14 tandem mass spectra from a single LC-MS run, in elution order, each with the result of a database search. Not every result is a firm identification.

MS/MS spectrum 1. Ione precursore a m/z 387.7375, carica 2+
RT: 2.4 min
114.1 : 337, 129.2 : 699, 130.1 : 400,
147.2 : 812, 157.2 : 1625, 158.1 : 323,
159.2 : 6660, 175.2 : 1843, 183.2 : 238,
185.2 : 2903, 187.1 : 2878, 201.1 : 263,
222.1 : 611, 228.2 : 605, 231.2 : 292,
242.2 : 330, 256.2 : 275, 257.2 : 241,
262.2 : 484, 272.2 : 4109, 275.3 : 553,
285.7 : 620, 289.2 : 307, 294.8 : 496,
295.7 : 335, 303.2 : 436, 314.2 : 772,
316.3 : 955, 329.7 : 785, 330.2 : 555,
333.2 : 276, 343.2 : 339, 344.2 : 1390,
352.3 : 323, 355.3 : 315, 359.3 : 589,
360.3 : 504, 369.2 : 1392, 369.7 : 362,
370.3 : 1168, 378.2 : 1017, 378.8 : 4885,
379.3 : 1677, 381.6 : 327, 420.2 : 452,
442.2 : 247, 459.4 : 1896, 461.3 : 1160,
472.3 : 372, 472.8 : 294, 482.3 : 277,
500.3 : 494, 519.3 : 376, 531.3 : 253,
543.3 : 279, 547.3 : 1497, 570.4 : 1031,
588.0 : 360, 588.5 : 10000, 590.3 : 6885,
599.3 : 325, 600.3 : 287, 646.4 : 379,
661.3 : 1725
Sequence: SVEAIKK (confidence 0.65) / none of these (confidence 0.35)
Identified fragments: y1-H2O at 129.2, y1 at 147.2, a2 at 159.2, b2 at 187.1, y2 at 275.3, b3 at 316.3, y6++ at 344.2, a4 at 359.3, b4-H2O at 369.2, precursor-H2O++ at 378.8, y4 at 459.4, b5-H2O at 482.3, b5 at 500.3, y5-H2O at 570.4, y5 at 588.5

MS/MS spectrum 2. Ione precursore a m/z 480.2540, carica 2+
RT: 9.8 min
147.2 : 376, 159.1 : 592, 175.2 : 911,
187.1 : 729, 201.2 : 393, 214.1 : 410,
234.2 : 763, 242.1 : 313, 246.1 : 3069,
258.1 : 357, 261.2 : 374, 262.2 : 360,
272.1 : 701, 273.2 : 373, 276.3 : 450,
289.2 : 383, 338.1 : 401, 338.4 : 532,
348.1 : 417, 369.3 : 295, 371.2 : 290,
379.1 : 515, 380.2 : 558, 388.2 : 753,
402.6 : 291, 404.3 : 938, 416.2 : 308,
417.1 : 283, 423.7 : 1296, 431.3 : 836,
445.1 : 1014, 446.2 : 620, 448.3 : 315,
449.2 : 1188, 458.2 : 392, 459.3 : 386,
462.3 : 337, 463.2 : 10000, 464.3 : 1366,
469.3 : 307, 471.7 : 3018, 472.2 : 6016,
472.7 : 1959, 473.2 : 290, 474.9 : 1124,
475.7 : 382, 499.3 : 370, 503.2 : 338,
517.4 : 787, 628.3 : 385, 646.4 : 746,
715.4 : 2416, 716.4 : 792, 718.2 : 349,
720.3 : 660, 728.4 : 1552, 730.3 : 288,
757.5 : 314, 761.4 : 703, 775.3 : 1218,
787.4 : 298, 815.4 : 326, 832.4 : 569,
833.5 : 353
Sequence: unidentified

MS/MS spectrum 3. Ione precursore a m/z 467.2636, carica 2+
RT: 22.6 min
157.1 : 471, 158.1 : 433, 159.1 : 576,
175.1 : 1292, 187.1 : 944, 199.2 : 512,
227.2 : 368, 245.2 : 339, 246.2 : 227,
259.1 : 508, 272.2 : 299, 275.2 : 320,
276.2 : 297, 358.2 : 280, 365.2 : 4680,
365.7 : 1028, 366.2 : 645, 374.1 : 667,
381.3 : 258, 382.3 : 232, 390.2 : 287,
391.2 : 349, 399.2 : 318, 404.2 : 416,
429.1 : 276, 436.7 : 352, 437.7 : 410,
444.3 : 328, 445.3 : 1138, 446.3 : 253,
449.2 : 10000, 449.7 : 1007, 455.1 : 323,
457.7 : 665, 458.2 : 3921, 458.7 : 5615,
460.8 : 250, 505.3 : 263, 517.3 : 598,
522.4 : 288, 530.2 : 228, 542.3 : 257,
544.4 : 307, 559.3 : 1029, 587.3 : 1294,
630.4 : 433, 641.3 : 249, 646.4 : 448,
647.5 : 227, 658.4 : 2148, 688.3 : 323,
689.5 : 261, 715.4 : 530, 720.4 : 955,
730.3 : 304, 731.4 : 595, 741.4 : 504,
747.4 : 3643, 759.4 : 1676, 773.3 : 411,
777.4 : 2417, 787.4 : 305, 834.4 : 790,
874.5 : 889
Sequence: RGPTFVTR (confidence 0.95)
Error: -7.0 ppm
Matched intensity: 31%
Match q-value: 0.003
Identified fragments: y1-H2O at 157.1, y1 at 175.1, y2-NH3 at 259.1, y2 at 276.2, y3-NH3 at 358.2, precursor-H2O++ at 458.7, y4-NH3 at 505.3, b5-NH3 at 542.3, b5 at 559.3, a6 at 630.4, b6-NH3 at 641.3, b6 at 658.4, y6 at 720.4, a7 at 731.4, b7-H2O at 741.4, b7 at 759.4, y7 at 777.4

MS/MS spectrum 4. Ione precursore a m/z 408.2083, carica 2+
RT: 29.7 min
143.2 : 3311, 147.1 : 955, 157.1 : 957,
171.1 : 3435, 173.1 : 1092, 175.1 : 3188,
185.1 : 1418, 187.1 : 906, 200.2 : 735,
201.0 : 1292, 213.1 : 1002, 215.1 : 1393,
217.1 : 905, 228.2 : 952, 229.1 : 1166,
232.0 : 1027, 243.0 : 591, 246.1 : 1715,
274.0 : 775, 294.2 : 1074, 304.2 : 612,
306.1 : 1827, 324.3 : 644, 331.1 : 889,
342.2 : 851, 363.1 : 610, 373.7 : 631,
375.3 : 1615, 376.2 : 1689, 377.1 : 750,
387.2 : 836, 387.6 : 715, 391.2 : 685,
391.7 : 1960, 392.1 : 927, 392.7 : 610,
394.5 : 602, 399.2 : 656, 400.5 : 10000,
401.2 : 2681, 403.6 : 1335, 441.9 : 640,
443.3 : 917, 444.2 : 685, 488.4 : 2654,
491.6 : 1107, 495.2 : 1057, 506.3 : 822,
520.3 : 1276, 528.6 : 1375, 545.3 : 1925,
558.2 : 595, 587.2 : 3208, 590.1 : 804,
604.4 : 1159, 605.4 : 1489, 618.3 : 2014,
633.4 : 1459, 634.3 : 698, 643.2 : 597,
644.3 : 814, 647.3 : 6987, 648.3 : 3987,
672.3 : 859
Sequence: unknown

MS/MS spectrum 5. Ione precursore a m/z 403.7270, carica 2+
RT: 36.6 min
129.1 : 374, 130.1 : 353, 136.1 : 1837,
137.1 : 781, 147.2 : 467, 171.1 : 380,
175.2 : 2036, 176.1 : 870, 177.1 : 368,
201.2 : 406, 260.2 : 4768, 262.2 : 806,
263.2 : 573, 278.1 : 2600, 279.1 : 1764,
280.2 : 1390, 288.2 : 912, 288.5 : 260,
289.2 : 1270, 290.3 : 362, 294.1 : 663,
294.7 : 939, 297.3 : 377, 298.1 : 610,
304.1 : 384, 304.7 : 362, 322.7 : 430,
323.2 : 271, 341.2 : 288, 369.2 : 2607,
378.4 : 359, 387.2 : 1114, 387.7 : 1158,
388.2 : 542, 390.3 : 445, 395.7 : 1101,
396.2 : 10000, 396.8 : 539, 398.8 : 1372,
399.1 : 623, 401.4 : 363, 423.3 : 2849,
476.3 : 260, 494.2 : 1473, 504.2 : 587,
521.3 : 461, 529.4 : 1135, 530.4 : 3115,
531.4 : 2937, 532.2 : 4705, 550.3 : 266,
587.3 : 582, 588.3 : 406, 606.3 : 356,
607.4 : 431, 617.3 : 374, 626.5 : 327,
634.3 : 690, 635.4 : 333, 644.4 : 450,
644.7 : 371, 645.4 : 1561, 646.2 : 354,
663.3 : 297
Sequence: no peptide assigned

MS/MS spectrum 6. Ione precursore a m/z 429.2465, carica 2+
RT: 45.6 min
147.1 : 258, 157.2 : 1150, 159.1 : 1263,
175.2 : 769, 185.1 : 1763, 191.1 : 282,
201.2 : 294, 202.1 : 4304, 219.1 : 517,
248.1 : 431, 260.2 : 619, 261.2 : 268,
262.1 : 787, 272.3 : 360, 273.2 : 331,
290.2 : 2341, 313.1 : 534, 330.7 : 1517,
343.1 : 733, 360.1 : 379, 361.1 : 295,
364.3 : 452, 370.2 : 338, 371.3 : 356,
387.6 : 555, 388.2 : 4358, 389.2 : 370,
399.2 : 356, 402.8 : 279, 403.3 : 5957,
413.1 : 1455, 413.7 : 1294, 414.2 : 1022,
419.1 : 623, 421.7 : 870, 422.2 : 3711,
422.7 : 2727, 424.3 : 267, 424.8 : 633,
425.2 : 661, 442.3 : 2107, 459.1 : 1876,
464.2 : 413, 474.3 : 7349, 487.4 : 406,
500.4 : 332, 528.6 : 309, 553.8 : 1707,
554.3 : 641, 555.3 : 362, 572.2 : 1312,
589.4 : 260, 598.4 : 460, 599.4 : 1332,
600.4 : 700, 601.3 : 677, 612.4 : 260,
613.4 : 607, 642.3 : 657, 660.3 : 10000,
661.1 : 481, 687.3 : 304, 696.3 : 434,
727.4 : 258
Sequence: unidentified

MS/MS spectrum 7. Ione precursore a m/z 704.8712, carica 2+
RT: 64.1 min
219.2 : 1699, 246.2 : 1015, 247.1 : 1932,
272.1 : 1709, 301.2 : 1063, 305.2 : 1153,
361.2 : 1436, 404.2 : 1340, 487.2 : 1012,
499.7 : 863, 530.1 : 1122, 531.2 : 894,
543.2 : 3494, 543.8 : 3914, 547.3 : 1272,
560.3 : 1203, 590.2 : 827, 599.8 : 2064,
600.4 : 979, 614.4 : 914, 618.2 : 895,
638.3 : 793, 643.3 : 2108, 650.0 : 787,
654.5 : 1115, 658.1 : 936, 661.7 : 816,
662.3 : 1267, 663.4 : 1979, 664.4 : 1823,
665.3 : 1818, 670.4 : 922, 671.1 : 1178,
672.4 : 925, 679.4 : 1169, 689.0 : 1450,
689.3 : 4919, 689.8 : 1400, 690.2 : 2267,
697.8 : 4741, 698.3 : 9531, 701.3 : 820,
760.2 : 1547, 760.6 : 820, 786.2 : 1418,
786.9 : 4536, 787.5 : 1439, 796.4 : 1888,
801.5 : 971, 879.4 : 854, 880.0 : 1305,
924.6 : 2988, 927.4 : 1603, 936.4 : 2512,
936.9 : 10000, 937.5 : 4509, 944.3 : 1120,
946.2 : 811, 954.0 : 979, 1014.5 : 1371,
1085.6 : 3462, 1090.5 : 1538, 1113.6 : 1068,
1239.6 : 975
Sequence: unassigned

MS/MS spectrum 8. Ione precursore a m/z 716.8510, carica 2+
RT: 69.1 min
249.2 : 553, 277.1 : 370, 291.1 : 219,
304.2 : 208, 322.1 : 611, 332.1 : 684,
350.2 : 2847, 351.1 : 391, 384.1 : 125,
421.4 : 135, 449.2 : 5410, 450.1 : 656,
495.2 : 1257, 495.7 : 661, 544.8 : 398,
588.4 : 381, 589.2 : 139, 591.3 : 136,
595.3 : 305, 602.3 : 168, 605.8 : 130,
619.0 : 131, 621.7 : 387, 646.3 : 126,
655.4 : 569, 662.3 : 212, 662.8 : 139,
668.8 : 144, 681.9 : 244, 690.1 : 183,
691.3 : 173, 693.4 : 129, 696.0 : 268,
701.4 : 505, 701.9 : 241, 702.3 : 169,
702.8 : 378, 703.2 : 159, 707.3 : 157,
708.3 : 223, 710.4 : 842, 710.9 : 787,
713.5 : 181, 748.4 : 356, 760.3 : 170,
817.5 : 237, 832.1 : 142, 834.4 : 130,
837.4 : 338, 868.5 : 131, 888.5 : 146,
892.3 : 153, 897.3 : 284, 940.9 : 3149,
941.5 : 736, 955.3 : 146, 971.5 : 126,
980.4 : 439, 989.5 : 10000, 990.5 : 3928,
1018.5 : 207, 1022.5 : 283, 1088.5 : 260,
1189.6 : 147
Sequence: no confident match

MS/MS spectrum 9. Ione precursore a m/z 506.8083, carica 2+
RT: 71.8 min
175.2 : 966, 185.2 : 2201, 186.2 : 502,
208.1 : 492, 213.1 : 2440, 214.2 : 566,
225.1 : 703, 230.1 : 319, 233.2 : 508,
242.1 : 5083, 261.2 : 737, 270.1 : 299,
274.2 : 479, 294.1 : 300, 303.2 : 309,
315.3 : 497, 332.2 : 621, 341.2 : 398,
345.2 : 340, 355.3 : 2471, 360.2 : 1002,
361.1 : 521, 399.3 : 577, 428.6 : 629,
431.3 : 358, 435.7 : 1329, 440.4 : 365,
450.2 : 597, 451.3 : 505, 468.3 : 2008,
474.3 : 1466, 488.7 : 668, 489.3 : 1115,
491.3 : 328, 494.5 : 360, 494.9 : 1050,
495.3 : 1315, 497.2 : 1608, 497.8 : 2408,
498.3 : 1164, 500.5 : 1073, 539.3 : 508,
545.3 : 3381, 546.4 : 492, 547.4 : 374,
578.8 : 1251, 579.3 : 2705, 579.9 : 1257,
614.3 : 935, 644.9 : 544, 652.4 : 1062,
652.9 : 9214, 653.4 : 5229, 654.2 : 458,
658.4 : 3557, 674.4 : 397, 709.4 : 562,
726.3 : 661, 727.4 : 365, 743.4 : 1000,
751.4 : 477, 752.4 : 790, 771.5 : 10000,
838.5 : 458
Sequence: LQLIAEAVR (confidence 0.85) / none of these (confidence 0.15)
Error: -5.6 ppm
Matched intensity: 40%
Identified fragments: y1 at 175.2, b2-NH3 at 225.1, b2 at 242.1, y2 at 274.2, y3 at 345.2, b3 at 355.3, a4 at 440.4, b4 at 468.3, y4 at 474.3, precursor-H2O++ at 497.8, b5 at 539.3, y5 at 545.3, y5 M+1 at 546.4, y6 at 658.4, y7 at 771.5, b8 at 838.5

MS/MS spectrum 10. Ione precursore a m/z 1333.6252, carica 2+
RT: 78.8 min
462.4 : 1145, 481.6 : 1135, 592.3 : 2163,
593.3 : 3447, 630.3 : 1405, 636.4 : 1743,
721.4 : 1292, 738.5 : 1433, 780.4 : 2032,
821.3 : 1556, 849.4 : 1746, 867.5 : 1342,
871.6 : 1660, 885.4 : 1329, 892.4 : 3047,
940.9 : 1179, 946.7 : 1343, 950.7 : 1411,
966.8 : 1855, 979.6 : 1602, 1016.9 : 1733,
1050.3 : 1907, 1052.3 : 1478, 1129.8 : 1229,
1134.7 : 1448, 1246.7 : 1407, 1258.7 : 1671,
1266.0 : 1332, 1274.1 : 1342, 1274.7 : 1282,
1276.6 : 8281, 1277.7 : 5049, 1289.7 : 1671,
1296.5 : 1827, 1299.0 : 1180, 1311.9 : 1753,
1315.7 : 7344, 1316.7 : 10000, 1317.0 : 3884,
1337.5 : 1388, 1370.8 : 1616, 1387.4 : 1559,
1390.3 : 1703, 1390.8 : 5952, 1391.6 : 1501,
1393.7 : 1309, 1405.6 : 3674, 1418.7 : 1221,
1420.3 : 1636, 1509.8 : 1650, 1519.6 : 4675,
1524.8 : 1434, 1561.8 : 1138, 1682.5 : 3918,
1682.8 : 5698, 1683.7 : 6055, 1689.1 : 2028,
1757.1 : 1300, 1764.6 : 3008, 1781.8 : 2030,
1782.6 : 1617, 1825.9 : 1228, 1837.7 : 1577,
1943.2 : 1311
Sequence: GALATQTLEVYNEPEASAGGASSSAER (confidence 0.90)
Error: -4.1 ppm
Matched intensity: 40%
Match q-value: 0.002
Identified fragments: y4 at 462.4, y6 at 636.4, b8-H2O at 738.5, y9 at 821.3, b9-H2O at 867.5, b9 at 885.4, y10 at 892.4, y11 at 979.6, y12 at 1050.3, y14 at 1276.6, y14 M+1 at 1277.7, b13 at 1390.8, b13 M+1 at 1391.6, y15 at 1405.6, y16 at 1519.6, y17 at 1682.8, y17 M+1 at 1683.7, y18 at 1781.8, y18 M+1 at 1782.6

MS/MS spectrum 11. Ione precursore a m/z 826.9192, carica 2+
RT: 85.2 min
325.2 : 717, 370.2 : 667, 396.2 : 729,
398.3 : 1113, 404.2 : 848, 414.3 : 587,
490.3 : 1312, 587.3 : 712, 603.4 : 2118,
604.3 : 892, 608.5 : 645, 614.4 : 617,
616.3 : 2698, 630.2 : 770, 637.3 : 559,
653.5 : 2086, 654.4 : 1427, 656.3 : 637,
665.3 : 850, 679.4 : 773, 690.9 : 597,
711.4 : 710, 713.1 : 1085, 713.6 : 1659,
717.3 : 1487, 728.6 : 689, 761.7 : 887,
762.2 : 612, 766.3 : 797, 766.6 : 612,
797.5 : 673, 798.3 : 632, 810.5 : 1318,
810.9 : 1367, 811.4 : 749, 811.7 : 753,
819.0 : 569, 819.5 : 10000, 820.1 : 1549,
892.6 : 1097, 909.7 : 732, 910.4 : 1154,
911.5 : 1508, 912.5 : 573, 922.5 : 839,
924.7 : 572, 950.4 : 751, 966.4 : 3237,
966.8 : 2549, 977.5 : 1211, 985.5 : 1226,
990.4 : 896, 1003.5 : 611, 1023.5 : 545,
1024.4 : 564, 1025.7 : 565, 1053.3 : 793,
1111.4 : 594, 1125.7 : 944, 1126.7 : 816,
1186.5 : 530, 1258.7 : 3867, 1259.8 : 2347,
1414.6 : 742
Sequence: no confident match

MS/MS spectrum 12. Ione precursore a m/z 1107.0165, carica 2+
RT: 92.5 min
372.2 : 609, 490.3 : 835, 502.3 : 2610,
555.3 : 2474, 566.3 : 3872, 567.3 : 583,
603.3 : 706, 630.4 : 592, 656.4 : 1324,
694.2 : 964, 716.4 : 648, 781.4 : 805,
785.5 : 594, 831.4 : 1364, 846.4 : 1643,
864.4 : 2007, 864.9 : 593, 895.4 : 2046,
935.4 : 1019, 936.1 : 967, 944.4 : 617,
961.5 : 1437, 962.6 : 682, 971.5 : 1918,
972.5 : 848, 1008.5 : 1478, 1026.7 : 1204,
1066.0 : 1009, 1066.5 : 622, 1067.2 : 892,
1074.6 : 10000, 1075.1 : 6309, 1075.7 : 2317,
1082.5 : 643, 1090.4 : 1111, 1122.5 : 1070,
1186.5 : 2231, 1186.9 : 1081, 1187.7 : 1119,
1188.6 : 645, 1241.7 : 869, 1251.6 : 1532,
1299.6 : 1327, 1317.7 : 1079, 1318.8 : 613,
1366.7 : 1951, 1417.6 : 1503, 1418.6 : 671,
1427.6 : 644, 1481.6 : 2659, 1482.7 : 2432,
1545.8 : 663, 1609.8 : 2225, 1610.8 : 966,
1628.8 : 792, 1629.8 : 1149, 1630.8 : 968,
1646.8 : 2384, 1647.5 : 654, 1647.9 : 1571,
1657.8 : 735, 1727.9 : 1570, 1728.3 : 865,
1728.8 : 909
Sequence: no reliable match

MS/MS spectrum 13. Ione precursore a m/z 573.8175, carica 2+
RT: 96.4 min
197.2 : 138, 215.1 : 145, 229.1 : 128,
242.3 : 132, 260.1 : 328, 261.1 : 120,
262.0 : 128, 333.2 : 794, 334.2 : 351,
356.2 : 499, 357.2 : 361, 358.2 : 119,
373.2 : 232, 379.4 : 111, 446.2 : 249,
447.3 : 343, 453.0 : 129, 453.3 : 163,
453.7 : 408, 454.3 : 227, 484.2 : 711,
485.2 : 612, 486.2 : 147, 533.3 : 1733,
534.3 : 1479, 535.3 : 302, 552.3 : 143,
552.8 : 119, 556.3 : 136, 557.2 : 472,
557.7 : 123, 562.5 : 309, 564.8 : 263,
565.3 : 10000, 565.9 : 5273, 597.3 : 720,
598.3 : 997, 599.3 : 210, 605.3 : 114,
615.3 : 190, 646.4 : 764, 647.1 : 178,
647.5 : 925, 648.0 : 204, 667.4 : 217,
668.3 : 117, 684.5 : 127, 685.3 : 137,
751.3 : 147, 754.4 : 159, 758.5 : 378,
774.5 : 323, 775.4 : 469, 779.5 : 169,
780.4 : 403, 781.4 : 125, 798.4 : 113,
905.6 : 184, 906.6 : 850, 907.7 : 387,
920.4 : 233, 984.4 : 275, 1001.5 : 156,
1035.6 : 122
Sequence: no confident match

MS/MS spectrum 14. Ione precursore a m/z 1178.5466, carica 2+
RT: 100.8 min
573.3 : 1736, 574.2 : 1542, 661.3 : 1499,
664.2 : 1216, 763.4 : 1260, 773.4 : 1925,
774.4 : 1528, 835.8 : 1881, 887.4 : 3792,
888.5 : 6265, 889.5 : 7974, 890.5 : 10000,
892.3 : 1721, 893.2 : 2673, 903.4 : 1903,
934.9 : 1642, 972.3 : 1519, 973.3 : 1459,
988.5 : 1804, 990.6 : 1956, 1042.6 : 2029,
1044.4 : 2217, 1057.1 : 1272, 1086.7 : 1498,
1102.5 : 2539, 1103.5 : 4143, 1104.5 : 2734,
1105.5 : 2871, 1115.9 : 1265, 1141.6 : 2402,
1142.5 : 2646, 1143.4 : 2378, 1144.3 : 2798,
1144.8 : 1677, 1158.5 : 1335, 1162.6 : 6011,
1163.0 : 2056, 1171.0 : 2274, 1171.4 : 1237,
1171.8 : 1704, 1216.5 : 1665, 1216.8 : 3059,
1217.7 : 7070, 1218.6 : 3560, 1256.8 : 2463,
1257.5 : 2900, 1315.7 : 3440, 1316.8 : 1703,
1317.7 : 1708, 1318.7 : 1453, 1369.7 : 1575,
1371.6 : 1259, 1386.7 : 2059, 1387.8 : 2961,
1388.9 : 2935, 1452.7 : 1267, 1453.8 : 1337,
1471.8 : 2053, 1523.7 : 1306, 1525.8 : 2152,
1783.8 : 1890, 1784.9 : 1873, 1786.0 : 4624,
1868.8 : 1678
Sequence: unassigned

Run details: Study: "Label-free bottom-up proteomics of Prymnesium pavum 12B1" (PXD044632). In terms of species, the sample is from Prymnesium parvum. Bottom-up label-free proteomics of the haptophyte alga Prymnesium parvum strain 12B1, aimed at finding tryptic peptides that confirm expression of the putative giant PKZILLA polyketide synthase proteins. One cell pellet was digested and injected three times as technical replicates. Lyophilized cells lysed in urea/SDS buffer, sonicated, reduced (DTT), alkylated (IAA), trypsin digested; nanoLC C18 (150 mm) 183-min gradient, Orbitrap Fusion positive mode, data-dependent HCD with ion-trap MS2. Conditions of this sample: strain: 12B1; material: lyophilized cell pellet; extract: tryptic peptides (urea/SDS lysate). Protein cleavage by trypsin. Acquired on Orbitrap Fusion with CID. Expect fragment mass errors of up to 0.5 m/z.